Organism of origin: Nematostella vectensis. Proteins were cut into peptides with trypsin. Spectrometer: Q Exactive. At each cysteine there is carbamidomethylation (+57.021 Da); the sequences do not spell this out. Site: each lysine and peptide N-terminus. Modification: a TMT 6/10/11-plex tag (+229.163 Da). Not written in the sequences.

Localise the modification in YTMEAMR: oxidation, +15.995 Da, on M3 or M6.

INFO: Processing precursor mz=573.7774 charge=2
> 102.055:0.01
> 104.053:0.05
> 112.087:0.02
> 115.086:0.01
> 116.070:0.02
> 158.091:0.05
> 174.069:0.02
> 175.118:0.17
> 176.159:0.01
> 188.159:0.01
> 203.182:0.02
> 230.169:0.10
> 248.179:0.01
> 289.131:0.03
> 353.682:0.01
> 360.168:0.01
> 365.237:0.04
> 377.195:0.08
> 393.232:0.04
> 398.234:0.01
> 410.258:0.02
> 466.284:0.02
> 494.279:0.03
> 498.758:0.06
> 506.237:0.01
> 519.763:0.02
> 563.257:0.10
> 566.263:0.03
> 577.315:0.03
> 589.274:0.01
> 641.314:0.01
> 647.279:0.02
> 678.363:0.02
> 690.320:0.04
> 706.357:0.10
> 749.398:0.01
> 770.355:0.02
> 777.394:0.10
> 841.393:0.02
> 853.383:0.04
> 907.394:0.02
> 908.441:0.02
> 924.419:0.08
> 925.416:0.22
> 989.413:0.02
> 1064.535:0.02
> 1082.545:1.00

So it is M3: YTM(ox)EAMR. When tested against y(3)+ at 377.195, b(4)+ at 770.355 and b(5)+ at 841.393, the placement at M3 holds and the placement at M6 does not.

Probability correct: 99%
Peak assignments: E immonium = 102.055 | M immonium = 104.053 | R-NH3 immonium = 112.087 | y(1)-NH3+ = 158.091 | y(1)+ = 175.118 | whole tag = 230.169 | y(2)-NH3+ = 289.131 | y(3)-NH3+ = 360.168 | a(1)+ = 365.237 | y(3)+ = 377.195 | b(1)+ = 393.232 | a(2)+ = 466.284 | b(2)+ = 494.279 | y(4)+ = 506.237 | b(3)-CH4SO+ = 577.315 | y(5)-CH4SO+ = 589.274 | b(3)+ = 641.314 | y(6)-CH4SO+ = 690.320 | b(4)-CH4SO+ = 706.357 | b(4)+ = 770.355 | b(5)-CH4SO+ = 777.394 | b(5)+ = 841.393